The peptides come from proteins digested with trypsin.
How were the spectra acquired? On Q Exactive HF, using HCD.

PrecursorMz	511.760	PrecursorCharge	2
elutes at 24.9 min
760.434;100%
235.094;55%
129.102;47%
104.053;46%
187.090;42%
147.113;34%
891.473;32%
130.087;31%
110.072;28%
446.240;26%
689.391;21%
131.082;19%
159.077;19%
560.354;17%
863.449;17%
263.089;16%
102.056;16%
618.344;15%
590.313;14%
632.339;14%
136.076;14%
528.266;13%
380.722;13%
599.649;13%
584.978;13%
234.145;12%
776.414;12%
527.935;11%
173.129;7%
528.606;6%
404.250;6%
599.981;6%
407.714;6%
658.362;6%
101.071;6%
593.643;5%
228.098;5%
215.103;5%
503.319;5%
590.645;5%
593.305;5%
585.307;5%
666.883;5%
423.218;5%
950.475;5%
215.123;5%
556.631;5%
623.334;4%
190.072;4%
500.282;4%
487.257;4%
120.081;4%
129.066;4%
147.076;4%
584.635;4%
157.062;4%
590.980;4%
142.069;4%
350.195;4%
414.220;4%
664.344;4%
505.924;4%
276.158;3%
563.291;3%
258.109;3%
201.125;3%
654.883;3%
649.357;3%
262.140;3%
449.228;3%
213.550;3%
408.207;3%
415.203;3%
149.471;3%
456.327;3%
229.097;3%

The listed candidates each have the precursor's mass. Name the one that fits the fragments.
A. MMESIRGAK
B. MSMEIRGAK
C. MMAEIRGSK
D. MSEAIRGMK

C = MMAEIRGSK. Matched b and y ion counts: 6 for A, 3 for B, 9 for C and 3 for D.

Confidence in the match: near certain
Annotated peaks: 102.06: imm. E; 104.05: imm. M; 129.10: y1-H2O; 130.09: y1-NH3; 147.11: y1; 234.15: y2; 235.09: a2; 263.09: b2; 380.72: y7^2; 446.24: y8^2; 560.35: y5; 689.39: y6; 760.43: y7; 891.47: y8